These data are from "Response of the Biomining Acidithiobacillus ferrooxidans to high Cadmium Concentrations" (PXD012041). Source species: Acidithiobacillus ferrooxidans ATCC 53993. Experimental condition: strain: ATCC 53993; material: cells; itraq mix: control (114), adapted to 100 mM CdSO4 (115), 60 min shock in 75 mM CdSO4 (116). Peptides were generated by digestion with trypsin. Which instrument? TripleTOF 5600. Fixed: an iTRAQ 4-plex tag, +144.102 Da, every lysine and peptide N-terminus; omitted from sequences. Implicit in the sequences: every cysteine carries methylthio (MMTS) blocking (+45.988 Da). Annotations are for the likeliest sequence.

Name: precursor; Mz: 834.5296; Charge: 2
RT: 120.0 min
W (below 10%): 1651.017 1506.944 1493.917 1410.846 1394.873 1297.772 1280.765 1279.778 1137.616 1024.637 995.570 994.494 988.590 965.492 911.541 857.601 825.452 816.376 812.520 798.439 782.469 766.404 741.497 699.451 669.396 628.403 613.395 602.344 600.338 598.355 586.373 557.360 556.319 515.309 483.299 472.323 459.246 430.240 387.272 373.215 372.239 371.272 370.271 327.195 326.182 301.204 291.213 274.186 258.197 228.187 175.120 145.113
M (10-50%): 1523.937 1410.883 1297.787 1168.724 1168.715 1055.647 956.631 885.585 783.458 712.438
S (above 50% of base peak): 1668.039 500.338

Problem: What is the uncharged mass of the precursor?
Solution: 1667.045 Da [(m/z − 1.00728) × 2].

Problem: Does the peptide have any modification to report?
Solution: Modifications to report: none.

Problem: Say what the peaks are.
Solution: 175.12 -> y1 | 274.19 -> y2 | 387.27 -> y3 | 712.44 -> y6 | 783.46 -> y7 | 1055.65 -> y8 | 1168.72 -> y9 | 1297.79 -> y10 | 1410.88 -> y11 | 258.20 -> b1 | 371.27 -> b2 | 613.40 -> b4 | 885.59 -> b5 | 956.63 -> b6 | 1168.72 -> b8 | 1394.87 -> b10 | 1493.92 -> b11 | 598.36 -> y5-NH3 | 1279.78 -> y10-H2O | 1280.77 -> y10-NH3 | 472.32 -> a3 | 857.60 -> a5 | 556.32 -> int(KAPD)

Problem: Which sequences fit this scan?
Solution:
1. LLELKAPDIIVR - 99%

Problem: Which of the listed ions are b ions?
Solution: b1, b2, b4, b5, b6, b8, b10 and b11.

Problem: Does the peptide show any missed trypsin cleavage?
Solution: Cleavage did not occur after K5; the total is 1.

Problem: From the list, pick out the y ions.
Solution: y1, y2, y3, y6, y7, y8, y9, y10 and y11.